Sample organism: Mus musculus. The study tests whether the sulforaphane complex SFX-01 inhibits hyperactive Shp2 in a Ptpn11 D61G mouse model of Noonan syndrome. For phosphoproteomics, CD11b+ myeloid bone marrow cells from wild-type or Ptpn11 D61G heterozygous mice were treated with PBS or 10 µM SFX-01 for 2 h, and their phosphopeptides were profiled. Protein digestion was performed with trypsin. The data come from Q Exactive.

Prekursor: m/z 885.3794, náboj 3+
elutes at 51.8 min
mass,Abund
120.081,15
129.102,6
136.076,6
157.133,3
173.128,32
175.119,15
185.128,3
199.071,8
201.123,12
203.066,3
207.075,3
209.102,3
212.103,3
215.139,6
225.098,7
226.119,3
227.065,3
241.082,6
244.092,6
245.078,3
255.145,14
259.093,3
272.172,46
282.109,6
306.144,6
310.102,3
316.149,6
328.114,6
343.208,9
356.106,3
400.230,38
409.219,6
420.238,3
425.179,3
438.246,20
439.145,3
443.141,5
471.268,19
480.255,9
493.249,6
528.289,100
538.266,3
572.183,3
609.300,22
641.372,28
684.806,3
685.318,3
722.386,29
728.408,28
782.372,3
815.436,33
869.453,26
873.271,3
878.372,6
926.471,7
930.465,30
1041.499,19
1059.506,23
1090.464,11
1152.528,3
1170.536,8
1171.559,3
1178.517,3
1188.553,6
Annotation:
| m/z | ion |
|---|---|
| 175.119 | y1 |
| 272.172 | y2 |
| 343.208 | y3 |
| 400.230 | y4 |
| 471.268 | y5 |
| 528.289 | y6 |
| 641.372 | y7 |
| 728.408 | y8 |
| 815.436 | y9 |
| 930.465 | y10 |
| 1059.506 | y11 |
| 1188.553 | y12 |
| 185.128 | b2 |
| 409.219 | b4 |
| 480.255 | b5 |
| 609.300 | b6 |
| 722.386 | b7 |
| 869.453 | b8 |
| 926.471 | b9 |
| 1041.499 | b10 |
| 1170.536 | b11 |
| 255.145 | y2-NH3 |
| 1152.528 | b11-H2O |
| 684.806 | b13-H3PO4^2 |
| 157.133 | a2 |
| 173.128 | internal LS-CO |
| 201.123 | internal LS |
| 203.066 | internal DS |
| 209.102 | internal HA |
| 225.098 | internal SH |
| 226.119 | internal GAP |
| 227.065 | internal DE-H2O |
| 241.082 | internal EE-H2O |
| 245.078 | internal DE |
| 259.093 | internal EE |
| 425.179 | internal SHAE |
| 120.081 | immonium F |
Best candidate: ALSHAELFGDES[Phospho]EEEDSSLGAGAPR
Match confidence: confident, 99%
Other possibilities: none found
Modified residues: phosphorylation on S12; Bond coverage: 21 of 24; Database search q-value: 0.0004; From protein: RNA exonuclease 1 homolog (Rexo1, Q7TT28); Protein positions: 503-527; Organism: Mus musculus; Measured neutral mass: 2653.116 Da